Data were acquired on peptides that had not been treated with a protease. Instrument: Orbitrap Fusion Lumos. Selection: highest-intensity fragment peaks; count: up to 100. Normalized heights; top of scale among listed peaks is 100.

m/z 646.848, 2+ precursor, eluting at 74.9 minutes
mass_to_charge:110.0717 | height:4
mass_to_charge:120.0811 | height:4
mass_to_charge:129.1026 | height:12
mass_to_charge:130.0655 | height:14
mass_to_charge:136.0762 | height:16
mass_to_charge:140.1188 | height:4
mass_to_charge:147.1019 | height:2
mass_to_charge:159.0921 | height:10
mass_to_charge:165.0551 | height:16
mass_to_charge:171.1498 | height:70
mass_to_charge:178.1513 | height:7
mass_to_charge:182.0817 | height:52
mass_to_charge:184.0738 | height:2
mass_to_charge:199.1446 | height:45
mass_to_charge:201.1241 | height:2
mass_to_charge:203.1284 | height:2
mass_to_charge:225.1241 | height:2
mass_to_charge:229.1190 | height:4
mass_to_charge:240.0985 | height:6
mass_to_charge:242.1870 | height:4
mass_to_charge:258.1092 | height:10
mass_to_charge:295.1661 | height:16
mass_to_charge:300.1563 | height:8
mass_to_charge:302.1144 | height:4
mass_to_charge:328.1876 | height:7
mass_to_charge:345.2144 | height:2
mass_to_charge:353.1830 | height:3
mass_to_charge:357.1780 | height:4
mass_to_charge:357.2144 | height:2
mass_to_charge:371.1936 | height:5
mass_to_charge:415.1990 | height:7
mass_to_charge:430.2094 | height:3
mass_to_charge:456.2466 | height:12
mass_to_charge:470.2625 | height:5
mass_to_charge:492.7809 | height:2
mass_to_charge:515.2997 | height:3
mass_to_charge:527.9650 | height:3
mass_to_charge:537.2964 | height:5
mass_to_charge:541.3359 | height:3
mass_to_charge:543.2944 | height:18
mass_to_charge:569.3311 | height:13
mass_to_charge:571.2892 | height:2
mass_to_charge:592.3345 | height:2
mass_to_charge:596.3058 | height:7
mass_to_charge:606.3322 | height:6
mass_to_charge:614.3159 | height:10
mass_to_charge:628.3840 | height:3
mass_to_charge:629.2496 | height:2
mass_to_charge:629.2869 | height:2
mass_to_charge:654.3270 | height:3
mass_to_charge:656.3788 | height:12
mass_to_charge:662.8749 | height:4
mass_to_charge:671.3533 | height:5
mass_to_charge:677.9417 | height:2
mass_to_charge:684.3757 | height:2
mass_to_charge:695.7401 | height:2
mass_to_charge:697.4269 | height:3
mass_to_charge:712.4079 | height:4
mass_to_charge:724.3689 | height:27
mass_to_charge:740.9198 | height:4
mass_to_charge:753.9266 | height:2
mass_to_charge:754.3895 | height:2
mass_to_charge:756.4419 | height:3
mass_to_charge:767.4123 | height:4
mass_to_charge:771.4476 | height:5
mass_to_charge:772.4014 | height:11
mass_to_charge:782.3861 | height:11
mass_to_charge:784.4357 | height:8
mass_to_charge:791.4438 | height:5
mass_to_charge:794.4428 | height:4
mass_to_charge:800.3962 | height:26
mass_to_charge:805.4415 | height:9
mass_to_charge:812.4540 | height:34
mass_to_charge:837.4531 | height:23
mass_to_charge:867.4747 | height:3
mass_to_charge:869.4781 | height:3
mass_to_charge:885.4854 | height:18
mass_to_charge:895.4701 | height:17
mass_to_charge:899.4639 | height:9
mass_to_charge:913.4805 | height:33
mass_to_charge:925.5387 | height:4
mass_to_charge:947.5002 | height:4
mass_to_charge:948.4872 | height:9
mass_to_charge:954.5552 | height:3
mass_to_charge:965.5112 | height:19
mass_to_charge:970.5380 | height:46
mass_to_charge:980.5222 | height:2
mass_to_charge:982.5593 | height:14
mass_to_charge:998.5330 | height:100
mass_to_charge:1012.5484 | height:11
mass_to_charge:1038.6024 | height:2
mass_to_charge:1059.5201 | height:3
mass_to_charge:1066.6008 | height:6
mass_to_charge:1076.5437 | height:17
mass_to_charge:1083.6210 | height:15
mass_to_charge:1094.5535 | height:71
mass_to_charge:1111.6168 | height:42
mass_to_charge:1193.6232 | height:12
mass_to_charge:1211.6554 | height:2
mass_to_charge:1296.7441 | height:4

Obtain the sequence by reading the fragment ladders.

A precursor at m/z 646.848 with charge 2+ means a neutral mass of 1291.681 Da.

Reading the y ions from the C-terminus, with water plus a proton (19.018) as the start:
y1 182.0817: +163.0639 = Y
y2 295.1661: +113.0844 = L/I
y 724.3689: +429.2028 = a stretch of undetermined residues
y 837.4531: +113.0842 = L/I
y 965.5112: +128.0581 = Q
y 1094.5535: +129.0423 = E
y 1193.6232: +99.0697 = V
From: last y ion; to: whole peptide (MH+); difference: 99.07 = V

Beginning at a proton (1.007), read the b ions from the N-terminus:
b2 199.1446: +198.1373 = possibly V + V
b3 328.1876: +129.0430 = E
b4 456.2466: +128.0590 = Q
b5 569.3311: +113.0845 = L/I
b6 697.4269: +128.0958 = K
b7 812.4540: +115.0271 = D
b8 998.5330: +186.0790 = W
b9 1111.6168: +113.0838 = L/I
(MH+ - H2O) less the final b ion: 163.06 = Y

VVEQLKDWLY matches; calculated mass 1291.681 Da. Caveat: nothing in these steps tells L from I.

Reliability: high
Marked peaks: 182.0817 = y1, 295.1661 = y2, 724.3689 = y5, 837.4531 = y6, 965.5112 = y7, 1094.5535 = y8, 1193.6232 = y9, 199.1446 = b2, 328.1876 = b3, 456.2466 = b4, 569.3311 = b5, 697.4269 = b6, 812.4540 = b7, 998.5330 = b8, 1111.6168 = b9, 947.5002 = y7-H2O, 948.4872 = y7-NH3, 1076.5437 = y8-H2O, 794.4428 = b7-H2O, 980.5222 = b8-H2O, 171.1498 = a2, 541.3359 = a5, 970.5380 = a8, 1083.6210 = a9, 201.1241 = internal VE-CO, 229.1190 = internal VE, 240.0985 = internal EQ-H2O, 242.1870 = internal LK, 258.1092 = internal EQ, 302.1144 = internal DW, 353.1830 = internal EQL-H2O, 357.1780 = internal VEQ, 357.2144 = internal LKD, 371.1936 = internal EQL, 415.1990 = internal DWL, 430.2094 = internal KDW, 470.2625 = internal VEQL, 543.2944 = internal LKDW, 136.0762 = Y immonium, 159.0921 = W immonium